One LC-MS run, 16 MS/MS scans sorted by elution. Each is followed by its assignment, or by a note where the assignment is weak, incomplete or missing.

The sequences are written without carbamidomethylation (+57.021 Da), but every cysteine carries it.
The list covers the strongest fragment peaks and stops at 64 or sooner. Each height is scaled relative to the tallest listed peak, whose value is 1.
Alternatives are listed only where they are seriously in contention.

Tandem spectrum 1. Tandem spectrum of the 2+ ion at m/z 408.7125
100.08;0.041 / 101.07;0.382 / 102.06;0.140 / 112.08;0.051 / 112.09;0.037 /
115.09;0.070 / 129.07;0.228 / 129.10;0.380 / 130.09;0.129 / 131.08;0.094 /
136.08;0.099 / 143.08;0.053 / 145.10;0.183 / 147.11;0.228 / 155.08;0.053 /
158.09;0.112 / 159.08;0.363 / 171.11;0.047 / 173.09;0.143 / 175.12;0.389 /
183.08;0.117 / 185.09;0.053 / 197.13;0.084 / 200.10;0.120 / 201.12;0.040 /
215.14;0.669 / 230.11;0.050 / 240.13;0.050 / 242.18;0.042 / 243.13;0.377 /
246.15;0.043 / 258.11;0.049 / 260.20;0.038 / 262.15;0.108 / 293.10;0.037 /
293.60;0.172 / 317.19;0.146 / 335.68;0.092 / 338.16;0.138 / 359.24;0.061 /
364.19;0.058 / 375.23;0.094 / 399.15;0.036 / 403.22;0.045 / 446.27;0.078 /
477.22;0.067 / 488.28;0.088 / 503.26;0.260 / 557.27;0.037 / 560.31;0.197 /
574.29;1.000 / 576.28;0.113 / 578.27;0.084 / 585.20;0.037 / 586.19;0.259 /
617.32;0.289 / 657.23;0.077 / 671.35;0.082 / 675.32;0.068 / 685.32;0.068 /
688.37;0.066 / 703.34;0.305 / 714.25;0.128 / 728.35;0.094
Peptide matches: {"LEAGEAAR": "90%"}
Calculated monoisotopic mass: 815.4137 Da
Error: -4.0 ppm
Observed mass: 815.410 Da
Matched peaks: 574.29 -> y6 | 215.14 -> a2 | 175.12 -> y1 | 243.13 -> b2 | 703.34 -> y7 | 503.26 -> y5 | 317.19 -> y3 | 102.06 -> E immonium | 158.09 -> y1-NH3 | 685.32 -> y7-H2O | 258.11 -> int EAG | 246.15 -> y2 | 112.09 -> R-NH3 immonium | 557.27 -> y6-NH3
Looks chimeric with: AAPTNMGR, charge 2, m/z 409.20; its peaks: 143.08 -> b2 | 240.13 -> b3 | 477.22 -> y4 | 578.27 -> y5 | 675.32 -> y6

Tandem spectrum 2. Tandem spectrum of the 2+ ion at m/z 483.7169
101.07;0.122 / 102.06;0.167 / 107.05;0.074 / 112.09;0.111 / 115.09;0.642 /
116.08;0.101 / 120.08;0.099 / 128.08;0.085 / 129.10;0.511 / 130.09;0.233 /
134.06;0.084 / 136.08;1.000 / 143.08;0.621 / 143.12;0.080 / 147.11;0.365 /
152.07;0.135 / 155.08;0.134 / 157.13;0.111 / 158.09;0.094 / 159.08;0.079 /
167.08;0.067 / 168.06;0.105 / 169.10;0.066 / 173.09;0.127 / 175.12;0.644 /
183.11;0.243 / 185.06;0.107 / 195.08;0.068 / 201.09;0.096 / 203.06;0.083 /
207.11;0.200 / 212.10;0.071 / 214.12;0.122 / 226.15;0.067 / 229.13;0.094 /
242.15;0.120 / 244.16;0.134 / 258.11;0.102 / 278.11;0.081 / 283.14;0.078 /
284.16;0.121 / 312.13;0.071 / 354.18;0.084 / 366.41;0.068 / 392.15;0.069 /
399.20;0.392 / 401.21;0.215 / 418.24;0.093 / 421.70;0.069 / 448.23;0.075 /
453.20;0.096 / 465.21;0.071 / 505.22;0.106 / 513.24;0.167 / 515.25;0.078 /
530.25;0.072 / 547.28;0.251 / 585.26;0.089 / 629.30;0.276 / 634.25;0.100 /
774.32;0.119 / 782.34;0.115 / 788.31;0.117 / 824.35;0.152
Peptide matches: unidentified
Observed mass: 965.419 Da

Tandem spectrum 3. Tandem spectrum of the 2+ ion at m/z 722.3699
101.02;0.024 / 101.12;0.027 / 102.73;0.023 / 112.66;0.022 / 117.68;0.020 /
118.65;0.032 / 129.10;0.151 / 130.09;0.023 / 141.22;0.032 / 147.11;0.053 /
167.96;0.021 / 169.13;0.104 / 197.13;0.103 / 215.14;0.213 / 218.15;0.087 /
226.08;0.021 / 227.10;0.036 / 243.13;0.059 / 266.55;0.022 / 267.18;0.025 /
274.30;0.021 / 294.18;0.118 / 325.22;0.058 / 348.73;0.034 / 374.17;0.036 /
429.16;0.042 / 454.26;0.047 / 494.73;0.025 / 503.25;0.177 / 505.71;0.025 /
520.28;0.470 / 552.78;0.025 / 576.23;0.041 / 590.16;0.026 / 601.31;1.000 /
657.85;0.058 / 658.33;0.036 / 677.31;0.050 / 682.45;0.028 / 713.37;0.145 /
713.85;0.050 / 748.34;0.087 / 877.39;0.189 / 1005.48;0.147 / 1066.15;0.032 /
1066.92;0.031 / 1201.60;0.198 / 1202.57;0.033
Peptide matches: {"EIPVKEASNEEAK": "99%"}
Calculated monoisotopic mass: 1442.7253 Da
Error: -0.0 ppm
Species: Marchantia polymorpha
Observed mass: 1442.725 Da
Matched peaks: 601.31 -> y11++ | 215.14 -> a2 | 1201.60 -> y11 | 877.39 -> y8 | 503.25 -> y9++ | 129.10 -> y1-H2O | 1005.48 -> y9 | 713.37 -> p-H2O++ | 169.13 -> int PV-CO | 197.13 -> int PV | 218.15 -> y2 | 748.34 -> y7 | 243.13 -> b2 | 325.22 -> int PVK | 657.85 -> y12++ | 147.11 -> y1 | 677.31 -> y6 | 713.85 -> p-NH3++ | 454.26 -> int PVKE | 552.78 -> y10++ | 494.73 -> y9-NH3++ | 130.09 -> y1-NH3

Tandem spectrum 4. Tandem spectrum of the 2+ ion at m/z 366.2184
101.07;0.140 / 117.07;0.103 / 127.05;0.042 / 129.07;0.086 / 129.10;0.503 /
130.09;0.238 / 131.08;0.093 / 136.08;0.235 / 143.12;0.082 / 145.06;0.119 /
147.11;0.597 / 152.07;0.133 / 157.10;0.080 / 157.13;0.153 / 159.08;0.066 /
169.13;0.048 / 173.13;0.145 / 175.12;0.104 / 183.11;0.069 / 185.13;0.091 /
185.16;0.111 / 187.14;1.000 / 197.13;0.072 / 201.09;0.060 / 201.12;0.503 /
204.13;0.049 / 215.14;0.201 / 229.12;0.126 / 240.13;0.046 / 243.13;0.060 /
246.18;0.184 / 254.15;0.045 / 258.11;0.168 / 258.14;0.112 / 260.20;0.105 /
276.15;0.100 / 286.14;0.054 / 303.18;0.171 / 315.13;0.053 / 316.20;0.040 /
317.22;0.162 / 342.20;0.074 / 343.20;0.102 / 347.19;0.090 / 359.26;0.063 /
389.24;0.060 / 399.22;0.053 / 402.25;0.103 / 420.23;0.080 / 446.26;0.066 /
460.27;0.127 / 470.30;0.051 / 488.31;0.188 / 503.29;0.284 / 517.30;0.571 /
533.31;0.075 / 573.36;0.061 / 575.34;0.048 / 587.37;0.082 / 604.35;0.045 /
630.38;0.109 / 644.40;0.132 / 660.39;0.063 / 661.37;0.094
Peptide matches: {"SGVEIVK": "98%"}
Calculated monoisotopic mass: 730.4225 Da
Error: -0.4 ppm
Observed mass: 730.422 Da
Matched peaks: 147.11 -> y1 | 129.10 -> y1-H2O | 130.09 -> y1-NH3 | 488.31 -> y4 | 246.18 -> y2 | 644.40 -> y6 | 145.06 -> b2 | 117.07 -> a2 | 587.37 -> y5 | 359.26 -> y3 | 470.30 -> y4-H2O | 127.05 -> b2-H2O
Looks chimeric with: GTLALEK, charge 2, m/z 366.22; its peaks: 159.08 -> b2 | 276.15 -> y2 | 343.20 -> b4 | 389.24 -> y3 | 460.27 -> y4 | 573.36 -> y5

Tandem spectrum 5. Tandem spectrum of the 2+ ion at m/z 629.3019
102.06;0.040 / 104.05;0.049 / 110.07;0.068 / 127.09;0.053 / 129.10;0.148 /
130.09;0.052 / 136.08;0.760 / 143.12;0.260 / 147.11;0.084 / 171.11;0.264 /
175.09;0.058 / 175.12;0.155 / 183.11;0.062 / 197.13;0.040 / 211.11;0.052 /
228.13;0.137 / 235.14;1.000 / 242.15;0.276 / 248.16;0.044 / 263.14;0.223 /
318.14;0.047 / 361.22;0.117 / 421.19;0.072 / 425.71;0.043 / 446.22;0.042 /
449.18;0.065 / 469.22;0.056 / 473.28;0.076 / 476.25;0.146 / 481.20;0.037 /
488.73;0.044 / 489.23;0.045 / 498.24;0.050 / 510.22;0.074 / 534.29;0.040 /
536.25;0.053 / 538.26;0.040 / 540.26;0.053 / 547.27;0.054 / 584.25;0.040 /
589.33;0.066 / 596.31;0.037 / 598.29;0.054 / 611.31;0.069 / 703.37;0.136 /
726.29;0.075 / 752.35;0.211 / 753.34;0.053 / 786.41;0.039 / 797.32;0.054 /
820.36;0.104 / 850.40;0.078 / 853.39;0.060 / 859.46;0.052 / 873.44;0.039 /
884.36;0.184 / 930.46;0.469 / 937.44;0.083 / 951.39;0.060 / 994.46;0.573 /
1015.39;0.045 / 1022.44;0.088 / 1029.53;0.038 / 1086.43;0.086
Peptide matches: unknown
Observed mass: 1256.589 Da
Some peaks fit a peptide that may have been co-isolated: AVAMSATDGM[+15.9949]MR, charge 2, m/z 628.77; its peaks: 171.11 -> b2 | 175.12 -> y1 | 242.15 -> b3 | 510.22 -> y4 | 726.29 -> y6 | 884.36 -> y8 | 951.39 -> b10

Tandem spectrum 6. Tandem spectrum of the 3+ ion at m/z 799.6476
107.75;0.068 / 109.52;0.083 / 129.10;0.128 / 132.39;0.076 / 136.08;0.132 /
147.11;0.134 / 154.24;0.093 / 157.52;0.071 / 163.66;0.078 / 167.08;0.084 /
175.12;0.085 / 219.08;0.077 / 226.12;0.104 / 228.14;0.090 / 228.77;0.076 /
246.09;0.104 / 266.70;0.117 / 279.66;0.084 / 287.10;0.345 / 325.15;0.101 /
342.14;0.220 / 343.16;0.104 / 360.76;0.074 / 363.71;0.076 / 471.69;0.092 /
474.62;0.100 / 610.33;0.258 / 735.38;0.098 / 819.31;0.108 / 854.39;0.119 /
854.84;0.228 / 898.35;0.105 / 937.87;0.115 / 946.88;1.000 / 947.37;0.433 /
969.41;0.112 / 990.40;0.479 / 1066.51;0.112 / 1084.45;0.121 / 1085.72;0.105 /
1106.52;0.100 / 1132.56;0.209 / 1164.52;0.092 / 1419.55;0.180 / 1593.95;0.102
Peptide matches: {"GDNMSPSASMGYDDDEDGSYRK": "99%"}
Calculated monoisotopic mass: 2395.9169 Da
Error: +1.7 ppm
Species: Marchantia polymorpha
Observed mass: 2395.921 Da
Matched peaks: 946.88 -> y17++ | 990.40 -> y18++ | 287.10 -> b3 | 610.33 -> y5 | 854.84 -> y15++ | 1419.55 -> y12 | 147.11 -> y1 | 136.08 -> Y immonium | 129.10 -> y1-H2O | 1084.45 -> y9 | 854.39 -> y7 | 937.87 -> y17-H2O++ | 969.41 -> y8 | 819.31 -> y14++ | 898.35 -> y16++ | 246.09 -> int NM | 219.08 -> int MS

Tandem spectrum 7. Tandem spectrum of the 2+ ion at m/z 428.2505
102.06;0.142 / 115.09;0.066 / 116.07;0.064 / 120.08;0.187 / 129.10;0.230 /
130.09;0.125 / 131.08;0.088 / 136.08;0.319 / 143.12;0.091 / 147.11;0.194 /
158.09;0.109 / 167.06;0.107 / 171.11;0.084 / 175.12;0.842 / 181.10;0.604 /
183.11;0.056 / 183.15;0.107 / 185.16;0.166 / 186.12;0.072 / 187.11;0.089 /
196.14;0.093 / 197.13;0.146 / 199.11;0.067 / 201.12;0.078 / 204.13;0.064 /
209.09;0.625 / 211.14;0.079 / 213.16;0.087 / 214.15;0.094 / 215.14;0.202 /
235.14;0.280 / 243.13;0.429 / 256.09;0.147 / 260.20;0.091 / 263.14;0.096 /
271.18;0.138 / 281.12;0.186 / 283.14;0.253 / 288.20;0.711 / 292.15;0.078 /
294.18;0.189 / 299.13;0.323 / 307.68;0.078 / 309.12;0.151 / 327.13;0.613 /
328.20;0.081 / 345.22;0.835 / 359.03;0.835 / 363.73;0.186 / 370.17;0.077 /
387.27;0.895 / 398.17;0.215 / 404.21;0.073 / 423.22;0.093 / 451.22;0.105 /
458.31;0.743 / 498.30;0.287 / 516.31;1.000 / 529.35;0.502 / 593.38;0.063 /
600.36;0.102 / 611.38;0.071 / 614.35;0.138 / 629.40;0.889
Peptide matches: {"EPLEVLR": "98%"}
Calculated monoisotopic mass: 854.4862 Da
Error: +0.3 ppm
Species: Marchantia polymorpha
Observed mass: 854.486 Da
Matched peaks: 516.31 -> y4 | 387.27 -> y3 | 629.40 -> y5 | 175.12 -> y1 | 288.20 -> y2 | 209.09 -> b2-H2O | 498.30 -> y4-H2O | 363.73 -> y6++ | 102.06 -> a1 | 271.18 -> y2-NH3 | 158.09 -> y1-NH3 | 451.22 -> b4-H2O | 611.38 -> y5-H2O | 199.11 -> a2

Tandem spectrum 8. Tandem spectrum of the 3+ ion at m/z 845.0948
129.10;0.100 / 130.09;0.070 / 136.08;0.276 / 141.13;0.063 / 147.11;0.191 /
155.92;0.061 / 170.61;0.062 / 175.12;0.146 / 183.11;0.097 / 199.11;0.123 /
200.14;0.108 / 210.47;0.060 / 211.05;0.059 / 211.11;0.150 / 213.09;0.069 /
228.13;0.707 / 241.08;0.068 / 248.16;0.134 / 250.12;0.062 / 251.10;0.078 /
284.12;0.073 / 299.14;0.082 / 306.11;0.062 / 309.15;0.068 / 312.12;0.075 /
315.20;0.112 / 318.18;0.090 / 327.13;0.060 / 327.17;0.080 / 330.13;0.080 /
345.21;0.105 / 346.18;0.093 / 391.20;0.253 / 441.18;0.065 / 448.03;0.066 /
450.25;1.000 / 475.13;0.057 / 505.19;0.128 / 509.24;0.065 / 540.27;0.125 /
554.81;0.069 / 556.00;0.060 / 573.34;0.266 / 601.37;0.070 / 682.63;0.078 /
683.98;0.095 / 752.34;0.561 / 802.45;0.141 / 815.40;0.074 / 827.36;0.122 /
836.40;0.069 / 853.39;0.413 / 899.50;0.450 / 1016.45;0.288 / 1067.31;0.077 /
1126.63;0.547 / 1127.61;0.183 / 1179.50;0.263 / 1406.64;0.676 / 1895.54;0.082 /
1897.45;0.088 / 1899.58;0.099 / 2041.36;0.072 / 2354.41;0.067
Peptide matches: unknown
Observed mass: 2532.263 Da

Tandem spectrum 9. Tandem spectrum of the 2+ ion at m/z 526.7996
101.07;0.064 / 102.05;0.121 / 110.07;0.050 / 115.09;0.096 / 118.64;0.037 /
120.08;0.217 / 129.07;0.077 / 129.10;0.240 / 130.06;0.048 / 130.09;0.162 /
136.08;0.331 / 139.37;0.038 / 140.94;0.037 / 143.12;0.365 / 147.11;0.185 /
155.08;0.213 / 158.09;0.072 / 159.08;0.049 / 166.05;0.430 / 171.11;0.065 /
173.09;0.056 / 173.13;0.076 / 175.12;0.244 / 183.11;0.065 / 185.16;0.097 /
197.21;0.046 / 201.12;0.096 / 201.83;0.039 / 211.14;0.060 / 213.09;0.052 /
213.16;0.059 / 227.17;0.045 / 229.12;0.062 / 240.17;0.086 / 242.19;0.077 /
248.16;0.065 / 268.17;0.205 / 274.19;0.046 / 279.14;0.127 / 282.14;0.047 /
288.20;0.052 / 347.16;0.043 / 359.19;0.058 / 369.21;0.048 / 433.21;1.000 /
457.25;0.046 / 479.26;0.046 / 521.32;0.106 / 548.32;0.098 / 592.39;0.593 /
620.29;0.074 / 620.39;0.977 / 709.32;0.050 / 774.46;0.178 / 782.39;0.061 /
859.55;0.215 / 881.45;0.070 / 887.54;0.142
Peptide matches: unassigned
Observed mass: 1051.585 Da

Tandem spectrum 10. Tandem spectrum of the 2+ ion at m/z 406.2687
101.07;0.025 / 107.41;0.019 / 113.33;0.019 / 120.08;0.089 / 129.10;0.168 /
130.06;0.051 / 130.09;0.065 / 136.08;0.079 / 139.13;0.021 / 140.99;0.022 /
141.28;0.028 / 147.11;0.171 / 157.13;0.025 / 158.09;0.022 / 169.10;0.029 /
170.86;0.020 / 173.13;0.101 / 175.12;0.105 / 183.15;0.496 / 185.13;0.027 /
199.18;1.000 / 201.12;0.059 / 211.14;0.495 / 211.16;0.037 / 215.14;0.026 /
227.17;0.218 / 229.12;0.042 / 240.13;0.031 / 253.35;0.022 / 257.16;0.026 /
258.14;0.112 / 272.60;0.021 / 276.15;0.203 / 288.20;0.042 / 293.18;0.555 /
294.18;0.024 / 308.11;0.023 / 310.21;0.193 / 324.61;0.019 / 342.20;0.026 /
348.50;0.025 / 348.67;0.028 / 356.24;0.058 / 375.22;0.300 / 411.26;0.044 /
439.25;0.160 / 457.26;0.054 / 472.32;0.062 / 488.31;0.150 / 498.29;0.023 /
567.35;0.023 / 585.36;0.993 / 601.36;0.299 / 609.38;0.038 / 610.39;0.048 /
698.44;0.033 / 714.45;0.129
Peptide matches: {"LLPLVEK": "95%"}
Calculated monoisotopic mass: 810.5215 Da
Error: +1.7 ppm
Observed mass: 810.523 Da
Matched peaks: 199.18 -> a2 | 585.36 -> y5 | 293.18 -> y5++ | 183.15 -> int LP-CO | 211.14 -> int LP | 375.22 -> y3 | 227.17 -> b2 | 276.15 -> y2 | 310.21 -> int PLV | 147.11 -> y1 | 129.10 -> y1-H2O | 439.25 -> int PLVE | 488.31 -> y4 | 258.14 -> y2-H2O | 130.09 -> y1-NH3 | 201.12 -> int VE-CO | 229.12 -> int VE | 698.44 -> y6 | 342.20 -> int LVE | 567.35 -> y5-H2O

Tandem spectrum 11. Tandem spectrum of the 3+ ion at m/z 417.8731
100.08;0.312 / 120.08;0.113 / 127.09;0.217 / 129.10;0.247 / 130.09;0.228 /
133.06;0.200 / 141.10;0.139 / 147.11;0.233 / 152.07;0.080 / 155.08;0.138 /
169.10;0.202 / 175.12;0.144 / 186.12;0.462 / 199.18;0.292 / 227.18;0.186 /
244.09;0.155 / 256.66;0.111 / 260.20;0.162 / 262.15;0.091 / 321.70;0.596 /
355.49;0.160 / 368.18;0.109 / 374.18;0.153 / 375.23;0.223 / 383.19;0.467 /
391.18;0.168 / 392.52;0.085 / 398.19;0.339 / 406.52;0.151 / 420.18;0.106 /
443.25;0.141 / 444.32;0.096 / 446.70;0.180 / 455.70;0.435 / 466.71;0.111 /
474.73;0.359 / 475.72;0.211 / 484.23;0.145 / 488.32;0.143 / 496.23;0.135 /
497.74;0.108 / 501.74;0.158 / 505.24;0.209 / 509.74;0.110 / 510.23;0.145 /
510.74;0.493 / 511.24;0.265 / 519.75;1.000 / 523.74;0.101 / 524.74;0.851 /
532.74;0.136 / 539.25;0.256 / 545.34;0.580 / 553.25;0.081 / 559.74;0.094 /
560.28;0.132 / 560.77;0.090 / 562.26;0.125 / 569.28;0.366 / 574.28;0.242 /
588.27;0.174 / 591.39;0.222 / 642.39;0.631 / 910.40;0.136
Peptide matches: not identified
Observed mass: 1250.597 Da
Some peaks fit a peptide that may have been co-isolated: LIESPAPGIISR, charge 3, m/z 418.25; its peaks: 175.12 -> y1 | 227.18 -> b2 | 262.15 -> y2 | 375.23 -> y3 | 443.25 -> b4 | 488.32 -> y4 | 545.34 -> y5 | 642.39 -> y6

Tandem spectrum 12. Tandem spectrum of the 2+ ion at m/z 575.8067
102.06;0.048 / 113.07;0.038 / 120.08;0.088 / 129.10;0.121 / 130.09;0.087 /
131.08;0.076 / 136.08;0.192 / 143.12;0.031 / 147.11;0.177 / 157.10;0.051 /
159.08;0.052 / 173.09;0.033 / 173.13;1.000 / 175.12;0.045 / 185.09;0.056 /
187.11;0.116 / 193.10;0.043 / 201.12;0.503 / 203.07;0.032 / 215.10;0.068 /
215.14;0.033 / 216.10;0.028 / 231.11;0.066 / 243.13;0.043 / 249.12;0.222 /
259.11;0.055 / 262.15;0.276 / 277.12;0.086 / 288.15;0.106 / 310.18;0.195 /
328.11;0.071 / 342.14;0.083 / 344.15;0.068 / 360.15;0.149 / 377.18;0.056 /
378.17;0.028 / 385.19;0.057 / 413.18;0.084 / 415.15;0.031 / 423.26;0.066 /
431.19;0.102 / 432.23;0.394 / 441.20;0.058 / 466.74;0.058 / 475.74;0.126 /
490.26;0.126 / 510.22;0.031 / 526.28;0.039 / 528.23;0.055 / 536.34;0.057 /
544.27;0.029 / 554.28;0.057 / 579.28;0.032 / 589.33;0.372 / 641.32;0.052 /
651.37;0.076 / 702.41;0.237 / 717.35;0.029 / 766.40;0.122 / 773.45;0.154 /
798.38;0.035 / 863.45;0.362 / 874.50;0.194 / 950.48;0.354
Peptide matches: {"EFTAIVLDSR": "99%"}
Calculated monoisotopic mass: 1149.6030 Da
Error: -3.6 ppm
Observed mass: 1149.599 Da
Matched peaks: 589.33 -> y5 | 262.15 -> y2 | 702.41 -> y6 | 249.12 -> a2 | 874.50 -> y8 | 773.45 -> y7 | 360.15 -> b3-H2O | 490.26 -> y4 | 431.19 -> b4-H2O | 120.08 -> F immonium | 277.12 -> b2 | 377.18 -> y3 | 259.11 -> b2-H2O | 102.06 -> a1 | 175.12 -> y1 | 544.27 -> b5-H2O | 378.17 -> b3
Looks chimeric with: SLSPDDLLYK, charge 2, m/z 575.80; its peaks: 147.11 -> y1 | 201.12 -> b2 | 288.15 -> b3 | 310.18 -> y2 | 423.26 -> y3 | 536.34 -> y4 | 651.37 -> y5 | 766.40 -> y6 | 863.45 -> y7 | 950.48 -> y8

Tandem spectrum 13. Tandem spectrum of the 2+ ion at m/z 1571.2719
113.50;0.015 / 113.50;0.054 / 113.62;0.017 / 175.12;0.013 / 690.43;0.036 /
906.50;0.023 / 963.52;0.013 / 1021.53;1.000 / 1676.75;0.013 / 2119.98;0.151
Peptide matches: unassigned
Observed mass: 3140.529 Da

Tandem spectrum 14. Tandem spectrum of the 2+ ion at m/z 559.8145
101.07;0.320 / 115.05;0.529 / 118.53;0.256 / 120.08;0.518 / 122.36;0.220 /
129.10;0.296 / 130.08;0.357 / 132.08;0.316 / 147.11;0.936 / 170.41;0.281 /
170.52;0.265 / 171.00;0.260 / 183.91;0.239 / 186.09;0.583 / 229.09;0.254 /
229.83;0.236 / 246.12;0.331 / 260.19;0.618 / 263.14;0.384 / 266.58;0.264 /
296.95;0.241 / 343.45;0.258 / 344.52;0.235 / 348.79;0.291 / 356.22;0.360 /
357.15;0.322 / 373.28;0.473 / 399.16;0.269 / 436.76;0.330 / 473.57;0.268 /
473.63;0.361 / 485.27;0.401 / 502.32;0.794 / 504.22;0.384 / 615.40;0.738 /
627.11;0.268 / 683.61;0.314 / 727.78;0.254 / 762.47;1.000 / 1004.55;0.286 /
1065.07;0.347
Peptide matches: not identified
Observed mass: 1117.614 Da

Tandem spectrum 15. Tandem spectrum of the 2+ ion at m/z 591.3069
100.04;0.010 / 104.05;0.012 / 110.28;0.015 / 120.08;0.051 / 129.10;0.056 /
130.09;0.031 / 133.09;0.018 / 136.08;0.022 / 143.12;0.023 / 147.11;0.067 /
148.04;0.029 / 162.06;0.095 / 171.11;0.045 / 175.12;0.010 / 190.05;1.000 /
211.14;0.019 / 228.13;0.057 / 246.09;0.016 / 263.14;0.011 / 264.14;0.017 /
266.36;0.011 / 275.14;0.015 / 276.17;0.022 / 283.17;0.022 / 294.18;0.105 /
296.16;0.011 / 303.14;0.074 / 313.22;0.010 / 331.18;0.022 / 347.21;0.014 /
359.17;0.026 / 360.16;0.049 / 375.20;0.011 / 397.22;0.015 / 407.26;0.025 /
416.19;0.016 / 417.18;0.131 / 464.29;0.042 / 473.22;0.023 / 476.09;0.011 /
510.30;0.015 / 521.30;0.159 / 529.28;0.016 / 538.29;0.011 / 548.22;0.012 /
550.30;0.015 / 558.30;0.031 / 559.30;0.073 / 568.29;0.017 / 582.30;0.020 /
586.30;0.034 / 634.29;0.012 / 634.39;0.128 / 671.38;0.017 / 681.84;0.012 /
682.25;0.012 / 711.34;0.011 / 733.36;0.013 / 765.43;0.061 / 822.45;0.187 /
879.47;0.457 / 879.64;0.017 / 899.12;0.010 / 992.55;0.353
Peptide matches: not identified
Observed mass: 1180.599 Da

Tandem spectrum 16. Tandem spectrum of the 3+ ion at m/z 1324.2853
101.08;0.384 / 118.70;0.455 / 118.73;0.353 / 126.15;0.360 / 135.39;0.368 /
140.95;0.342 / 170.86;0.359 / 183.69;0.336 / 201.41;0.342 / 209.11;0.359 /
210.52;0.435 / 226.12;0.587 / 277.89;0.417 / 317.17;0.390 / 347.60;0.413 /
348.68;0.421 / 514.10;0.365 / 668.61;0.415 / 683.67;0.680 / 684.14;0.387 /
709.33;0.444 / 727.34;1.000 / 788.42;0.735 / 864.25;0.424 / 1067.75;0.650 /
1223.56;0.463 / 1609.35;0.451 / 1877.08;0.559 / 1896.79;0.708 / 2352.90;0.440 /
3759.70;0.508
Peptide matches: not identified
Observed mass: 3969.834 Da

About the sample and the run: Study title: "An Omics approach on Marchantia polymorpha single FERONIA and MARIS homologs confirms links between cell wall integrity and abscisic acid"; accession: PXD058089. The sample comes from Marchantia polymorpha. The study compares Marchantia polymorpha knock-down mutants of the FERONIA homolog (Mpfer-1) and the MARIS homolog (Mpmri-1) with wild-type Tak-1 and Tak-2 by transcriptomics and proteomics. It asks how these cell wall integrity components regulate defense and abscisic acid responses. Sample details: run type: fraction series; material: thallus with rhizoids; pooled conditions: Tak-1, Tak-2, Mpfer-1, Mpmri-1; extract: strong cation exchange fractionation; fraction: SCX fraction 5. Protein digestion was performed with trypsin. The peptide ions were fragmented by HCD; the mass spectrometer was Q Exactive Plus.